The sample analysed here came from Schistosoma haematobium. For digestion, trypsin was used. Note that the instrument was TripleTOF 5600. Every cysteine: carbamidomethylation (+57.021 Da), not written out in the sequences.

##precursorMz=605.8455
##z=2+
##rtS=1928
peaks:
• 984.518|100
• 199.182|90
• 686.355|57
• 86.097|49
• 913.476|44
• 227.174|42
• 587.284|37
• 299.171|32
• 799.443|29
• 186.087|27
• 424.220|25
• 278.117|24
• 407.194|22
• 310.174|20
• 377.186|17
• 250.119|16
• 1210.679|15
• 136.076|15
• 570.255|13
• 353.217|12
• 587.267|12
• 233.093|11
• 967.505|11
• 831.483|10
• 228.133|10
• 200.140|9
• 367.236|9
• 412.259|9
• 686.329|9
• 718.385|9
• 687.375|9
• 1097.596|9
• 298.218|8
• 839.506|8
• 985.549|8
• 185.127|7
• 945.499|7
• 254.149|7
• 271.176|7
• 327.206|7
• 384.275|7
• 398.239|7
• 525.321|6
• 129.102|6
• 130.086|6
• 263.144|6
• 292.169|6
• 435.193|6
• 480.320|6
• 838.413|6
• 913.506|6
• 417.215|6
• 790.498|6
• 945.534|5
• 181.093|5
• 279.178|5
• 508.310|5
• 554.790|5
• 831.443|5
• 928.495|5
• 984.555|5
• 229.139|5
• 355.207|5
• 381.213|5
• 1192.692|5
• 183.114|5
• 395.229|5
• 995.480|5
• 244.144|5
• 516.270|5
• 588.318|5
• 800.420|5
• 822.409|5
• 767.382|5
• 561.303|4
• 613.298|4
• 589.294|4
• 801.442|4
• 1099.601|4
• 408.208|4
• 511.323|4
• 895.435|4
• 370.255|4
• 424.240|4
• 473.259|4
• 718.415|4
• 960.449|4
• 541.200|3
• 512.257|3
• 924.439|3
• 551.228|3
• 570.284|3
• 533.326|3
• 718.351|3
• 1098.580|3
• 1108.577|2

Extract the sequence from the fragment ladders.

The precursor's neutral mass is 1209.676 Da, given m/z 605.8455 and charge 2+.

y ladder (C-terminus first), start = water + proton (19.018):
y2 310.174: +291.156 = a mass that would fit K + Y
y3 424.220: +114.046 = N
y4 587.284: +163.064 = Y
y5 686.355: +99.071 = V
y6 799.443: +113.088 = L/I
y7 913.476: +114.033 = N
y8 984.518: +71.042 = A
y9 1097.596: +113.078 = L/I
Delta (MH+ - last y): 113.09 = L/I

b series, N-terminal residue first, counted from a proton (1.007):
b2 227.174: +226.167 = tentatively L/I + L/I
b3 298.218: +71.044 = A
b4 412.259: +114.041 = N

Result: LLANLVYN(291.156 Da), incomplete where a mass is shown. I and L are not distinguished.

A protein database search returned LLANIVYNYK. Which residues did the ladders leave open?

YK accounts for the 291.156 gap (calc. 291.158).
Total: 1209.676 Da calculated, 1209.676 Da from the precursor.

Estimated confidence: 99%
Ions assigned: 310.17 is y(2); 424.22 is y(3); 587.28 is y(4); 686.36 is y(5); 799.44 is y(6); 913.48 is y(7); 984.52 is y(8); 1097.60 is y(9); 227.17 is b(2); 298.22 is b(3); 412.26 is b(4); 129.10 is y(1)-H2O; 130.09 is y(1)-NH3; 292.17 is y(2)-H2O; 407.19 is y(3)-NH3; 570.26 is y(4)-NH3; 967.51 is y(8)-NH3; 395.23 is b(4)-NH3; 508.31 is b(5)-NH3; 199.18 is a(2); 1210.68 is prec; 186.09 is internal AN; 200.14 is internal NI-CO; 228.13 is internal NI; 250.12 is internal YN-CO; 278.12 is internal YN; 299.17 is internal LAN; 327.21 is internal NIV; 398.24 is internal ANIV; 86.10 is imm. L/I; 136.08 is imm. Y